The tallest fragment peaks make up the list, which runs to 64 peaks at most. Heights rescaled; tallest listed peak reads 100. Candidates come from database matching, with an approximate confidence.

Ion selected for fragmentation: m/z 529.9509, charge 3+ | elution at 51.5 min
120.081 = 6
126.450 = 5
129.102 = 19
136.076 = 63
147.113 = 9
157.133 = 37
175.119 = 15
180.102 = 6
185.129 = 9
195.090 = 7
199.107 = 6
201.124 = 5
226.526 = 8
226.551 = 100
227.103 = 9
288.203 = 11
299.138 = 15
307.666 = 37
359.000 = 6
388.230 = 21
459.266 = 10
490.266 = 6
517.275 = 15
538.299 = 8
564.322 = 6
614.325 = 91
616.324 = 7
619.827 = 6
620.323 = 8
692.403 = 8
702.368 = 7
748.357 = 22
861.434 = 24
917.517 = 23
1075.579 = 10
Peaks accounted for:
175.119  y1 +R
388.230  y4 +AAA
517.275  y5 +E
614.325  y6 +P
307.666  y6^2+
490.266  b4
748.357  b6 +EE
861.434  b7 +I
120.081  F immonium
First choice: KFVDEEIIPEAAAR - very strong
Modifications: none
Chemical formula: C71H114N18O23
Theoretical neutral mass: 1586.8304 Da
Precursor mass error: +0.3 ppm
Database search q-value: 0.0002
Protein match: Cytochrome b5 heme-binding domain-containing protein (FOMPIDRAFT_1059777, S8FIT0)

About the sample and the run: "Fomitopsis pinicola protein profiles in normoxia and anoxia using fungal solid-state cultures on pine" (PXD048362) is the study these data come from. This one is from Fomitopsis pinicola. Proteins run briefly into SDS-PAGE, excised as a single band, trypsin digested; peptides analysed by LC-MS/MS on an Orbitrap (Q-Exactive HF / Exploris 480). The enzyme used for digestion was trypsin. Measured on Orbitrap Exploris 480.